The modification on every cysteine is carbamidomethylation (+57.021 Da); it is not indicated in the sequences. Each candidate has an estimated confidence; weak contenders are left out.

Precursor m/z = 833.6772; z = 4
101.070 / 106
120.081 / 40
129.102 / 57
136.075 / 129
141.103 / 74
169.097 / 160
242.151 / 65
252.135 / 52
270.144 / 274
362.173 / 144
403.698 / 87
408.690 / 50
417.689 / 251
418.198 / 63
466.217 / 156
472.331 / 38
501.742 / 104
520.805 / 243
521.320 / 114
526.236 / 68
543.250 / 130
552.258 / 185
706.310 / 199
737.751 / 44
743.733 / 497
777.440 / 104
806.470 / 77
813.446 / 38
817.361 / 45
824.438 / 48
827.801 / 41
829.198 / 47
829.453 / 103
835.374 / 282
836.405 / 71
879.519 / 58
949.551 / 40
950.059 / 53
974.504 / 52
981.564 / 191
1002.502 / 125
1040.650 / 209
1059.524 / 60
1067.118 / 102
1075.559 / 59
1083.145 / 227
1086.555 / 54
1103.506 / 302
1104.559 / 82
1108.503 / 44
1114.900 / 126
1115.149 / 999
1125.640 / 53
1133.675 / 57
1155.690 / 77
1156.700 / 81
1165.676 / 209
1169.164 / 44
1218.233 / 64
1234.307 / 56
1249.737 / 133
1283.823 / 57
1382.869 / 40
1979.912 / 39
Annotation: y9(2+) at 520.81 | y20(3+) at 743.73 | b4 at 543.25 | b5 at 706.31 | b6(2+) at 417.69 | b7(2+) at 466.22 | b9 at 1103.51 | b9(2+) at 552.26 | a1 at 101.07 | int PAT-H2O at 252.14 | int PAT at 270.14 | immonium F at 120.08 | immonium Y at 136.08
Possible identities:
- QREEYQPATPGLGM[+15.9949]FVEVKDPEDKVILAR | 90%
Modifications: oxidation on M14 | Calculated mass: 3330.6918 Da | Intensity explained: 33% | Bonds covered: 6 of 28 | Protein: Transmembrane emp24 domain-containing protein 9 (TMED9, Q9BVK6) | Taxon: Homo sapiens | Residues whose order the peaks leave open: Q1-E4, A8-T9, P10-D20, P21-R29

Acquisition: Species: Homo sapiens. The sample was digested using trypsin. Tandem mass spectra were obtained by HCD.